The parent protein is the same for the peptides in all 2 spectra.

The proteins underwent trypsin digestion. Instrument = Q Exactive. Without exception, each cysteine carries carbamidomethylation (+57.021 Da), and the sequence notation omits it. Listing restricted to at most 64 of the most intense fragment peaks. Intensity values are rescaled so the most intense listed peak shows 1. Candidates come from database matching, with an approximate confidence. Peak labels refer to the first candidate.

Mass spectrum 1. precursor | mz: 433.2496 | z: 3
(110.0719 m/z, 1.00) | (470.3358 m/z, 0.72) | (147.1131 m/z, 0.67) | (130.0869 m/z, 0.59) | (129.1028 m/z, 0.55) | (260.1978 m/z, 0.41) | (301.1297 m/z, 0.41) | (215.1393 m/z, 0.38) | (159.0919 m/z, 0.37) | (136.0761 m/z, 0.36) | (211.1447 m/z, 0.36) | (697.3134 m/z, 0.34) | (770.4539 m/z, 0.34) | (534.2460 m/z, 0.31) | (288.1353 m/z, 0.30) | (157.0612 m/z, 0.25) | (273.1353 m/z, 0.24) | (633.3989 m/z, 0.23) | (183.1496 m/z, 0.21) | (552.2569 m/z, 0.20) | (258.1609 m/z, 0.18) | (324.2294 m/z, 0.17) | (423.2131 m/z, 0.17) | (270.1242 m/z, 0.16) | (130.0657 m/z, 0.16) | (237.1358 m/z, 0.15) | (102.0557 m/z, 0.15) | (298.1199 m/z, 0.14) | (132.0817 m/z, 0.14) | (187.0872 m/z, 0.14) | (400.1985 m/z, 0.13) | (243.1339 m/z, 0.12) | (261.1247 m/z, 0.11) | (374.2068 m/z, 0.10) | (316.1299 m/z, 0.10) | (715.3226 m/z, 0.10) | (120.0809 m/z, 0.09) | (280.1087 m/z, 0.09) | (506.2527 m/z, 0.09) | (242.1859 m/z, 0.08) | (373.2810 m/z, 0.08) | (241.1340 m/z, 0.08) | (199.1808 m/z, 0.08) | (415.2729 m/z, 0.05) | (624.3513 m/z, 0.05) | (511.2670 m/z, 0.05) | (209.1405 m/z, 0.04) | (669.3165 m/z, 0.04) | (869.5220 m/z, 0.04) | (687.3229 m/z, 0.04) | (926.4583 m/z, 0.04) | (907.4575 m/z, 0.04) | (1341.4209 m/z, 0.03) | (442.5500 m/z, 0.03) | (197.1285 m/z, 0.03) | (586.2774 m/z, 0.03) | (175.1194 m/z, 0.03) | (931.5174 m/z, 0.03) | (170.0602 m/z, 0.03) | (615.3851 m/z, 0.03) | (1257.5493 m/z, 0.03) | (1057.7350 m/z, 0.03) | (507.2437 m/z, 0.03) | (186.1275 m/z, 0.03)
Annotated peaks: 147.11 y1 | 260.20 y2 | 373.28 y3 | 470.34 y4 | 633.40 y5 | 770.45 y6 | 869.52 y7 | 243.13 b2 | 129.10 y1-H2O | 130.09 y1-NH3 | 242.19 y2-H2O | 907.46 b7-H2O | 215.14 a2 | 183.15 internal-PL-CO | 209.14 internal-VH-CO | 211.14 internal-PL | 237.14 internal-VH | 261.12 internal-YP | 273.14 internal-HY-CO | 288.14 internal-EW-CO | 298.12 internal-EW-H2O | 301.13 internal-HY | 316.13 internal-EW | 324.23 internal-PLL | 374.21 internal-YPL | 400.20 internal-VHY | 423.21 internal-WVH | 511.27 internal-HYPL | 552.26 internal-EWVH | 586.28 internal-WVHY | 102.06 immonium E | 110.07 immonium H | 136.08 immonium Y | 159.09 immonium W
Rank 1: IEWVHYPLLK [almost certain]

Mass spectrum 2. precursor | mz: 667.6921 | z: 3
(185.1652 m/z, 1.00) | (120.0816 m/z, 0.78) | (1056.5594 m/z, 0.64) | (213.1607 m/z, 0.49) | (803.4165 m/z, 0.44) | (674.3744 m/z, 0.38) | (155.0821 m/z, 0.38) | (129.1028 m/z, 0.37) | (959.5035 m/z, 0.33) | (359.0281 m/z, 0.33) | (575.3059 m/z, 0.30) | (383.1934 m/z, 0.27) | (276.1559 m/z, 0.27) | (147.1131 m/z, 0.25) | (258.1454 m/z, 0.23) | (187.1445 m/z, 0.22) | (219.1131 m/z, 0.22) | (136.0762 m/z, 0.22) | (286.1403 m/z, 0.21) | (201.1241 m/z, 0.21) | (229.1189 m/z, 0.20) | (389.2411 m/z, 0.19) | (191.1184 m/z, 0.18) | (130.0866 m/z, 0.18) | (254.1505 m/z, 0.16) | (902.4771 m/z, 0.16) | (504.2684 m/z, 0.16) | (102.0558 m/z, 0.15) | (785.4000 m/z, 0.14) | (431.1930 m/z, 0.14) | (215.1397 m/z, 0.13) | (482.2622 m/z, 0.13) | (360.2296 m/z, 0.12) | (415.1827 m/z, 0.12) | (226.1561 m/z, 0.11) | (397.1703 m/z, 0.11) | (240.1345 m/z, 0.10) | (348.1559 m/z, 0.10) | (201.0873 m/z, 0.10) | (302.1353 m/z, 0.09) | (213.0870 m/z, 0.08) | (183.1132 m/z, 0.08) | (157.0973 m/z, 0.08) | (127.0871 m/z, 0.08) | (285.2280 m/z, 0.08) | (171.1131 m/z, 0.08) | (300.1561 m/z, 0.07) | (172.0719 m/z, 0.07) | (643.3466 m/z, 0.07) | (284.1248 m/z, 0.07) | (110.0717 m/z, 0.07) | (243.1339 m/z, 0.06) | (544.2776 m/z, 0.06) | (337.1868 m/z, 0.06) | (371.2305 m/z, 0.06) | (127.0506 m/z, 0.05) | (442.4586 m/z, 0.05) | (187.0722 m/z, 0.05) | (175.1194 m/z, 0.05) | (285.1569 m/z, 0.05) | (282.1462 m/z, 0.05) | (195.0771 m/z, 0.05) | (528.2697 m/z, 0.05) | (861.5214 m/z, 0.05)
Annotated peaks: 147.11 y1 | 276.16 y2 | 389.24 y3 | 504.27 y4 | 575.31 y5 | 674.37 y6 | 803.42 y7 | 902.48 y8 | 959.50 y9 | 1056.56 y10 | 213.16 b2 | 360.23 b3 | 129.10 y1-H2O | 130.09 y1-NH3 | 258.15 y2-H2O | 371.23 y3-H2O | 785.40 y7-H2O | 643.35 b6-H2O | 185.17 a2 | 127.09 internal-PG-CO | 155.08 internal-PG | 157.10 internal-GV | 171.11 internal-IG | 172.07 internal-GN | 187.07 internal-AD | 187.14 internal-TI-CO | 191.12 internal-FA-CO | 201.09 internal-AE | 201.12 internal-VE-CO | 215.14 internal-TI | 219.11 internal-FA | 229.12 internal-VE | 243.13 internal-IE | 254.15 internal-PGV | 282.15 internal-EVA-H2O | 284.12 internal-AET-H2O | 285.16 internal-IGN | 286.14 internal-GVE | 300.16 internal-EVA | 302.14 internal-AET | 348.16 internal-FAE | 383.19 internal-PGVE | 415.18 internal-EVAD | 482.26 internal-PGVEV | 102.06 immonium E | 120.08 immonium F
Rank 1: LVFAETIGNPGVEVADIEK [almost certain]

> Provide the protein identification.
Cys/Met metabolism PLP-dependent enzyme (Modular protein) (FUT82_05550, A0A0B7GZS7, Treponema phagedenis).

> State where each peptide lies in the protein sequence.
LVFAETIGNPGVEVADIEK (151-169), IEWVHYPLLK (314-323).

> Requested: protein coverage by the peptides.
Coverage: 29 of 429 residues, 7%.